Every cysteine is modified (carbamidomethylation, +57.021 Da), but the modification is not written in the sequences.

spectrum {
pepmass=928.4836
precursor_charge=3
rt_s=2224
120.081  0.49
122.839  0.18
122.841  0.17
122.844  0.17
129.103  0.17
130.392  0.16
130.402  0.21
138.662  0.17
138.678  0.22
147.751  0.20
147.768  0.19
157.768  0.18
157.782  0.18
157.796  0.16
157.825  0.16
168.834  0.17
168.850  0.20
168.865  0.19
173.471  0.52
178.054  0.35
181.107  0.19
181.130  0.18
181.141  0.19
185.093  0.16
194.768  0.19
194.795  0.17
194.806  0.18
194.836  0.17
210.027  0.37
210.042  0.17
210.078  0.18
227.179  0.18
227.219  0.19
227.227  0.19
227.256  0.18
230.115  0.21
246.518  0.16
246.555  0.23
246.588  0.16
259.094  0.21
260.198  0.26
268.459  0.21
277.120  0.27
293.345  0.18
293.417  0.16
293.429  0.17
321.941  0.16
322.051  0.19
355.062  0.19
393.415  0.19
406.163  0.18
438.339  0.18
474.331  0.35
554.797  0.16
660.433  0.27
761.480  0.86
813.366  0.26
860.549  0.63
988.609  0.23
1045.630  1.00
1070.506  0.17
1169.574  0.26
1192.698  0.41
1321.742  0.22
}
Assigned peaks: 260.198 y2+, 474.331 y4+, 660.433 y6+, 761.480 y7+, 860.549 y8+, 988.609 y9+, 1045.630 y10+, 1192.698 y11+, 1321.742 y12+, 230.115 b2+, 129.103 y1-H2O+, 813.366 b7-H2O+, 1070.506 b9-NH3+, 1169.574 b10-NH3+, 406.163 int(FEE), 120.081 imm F
Proposed peptide: QTTEEELKQVFEEFGQVTSVTIIK, probability 90%
Error: +0.5 ppm | Backbone bonds with an ion: 10 of 23 | Organism: Kuenenia stuttgartiensis | Precursor neutral mass: 2782.429 Da

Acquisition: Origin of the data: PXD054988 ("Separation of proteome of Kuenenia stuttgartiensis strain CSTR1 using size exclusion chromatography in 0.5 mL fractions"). Source organism: Candidatus Kuenenia stuttgartensis. Sample details: run type: fraction series; strain: CSTR1; material: cell extract; extract: size exclusion fraction F4 (0.5 mL); fraction: F4. Proteolysis was carried out with trypsin. Spectra from Orbitrap Fusion, fragmentation method HCD.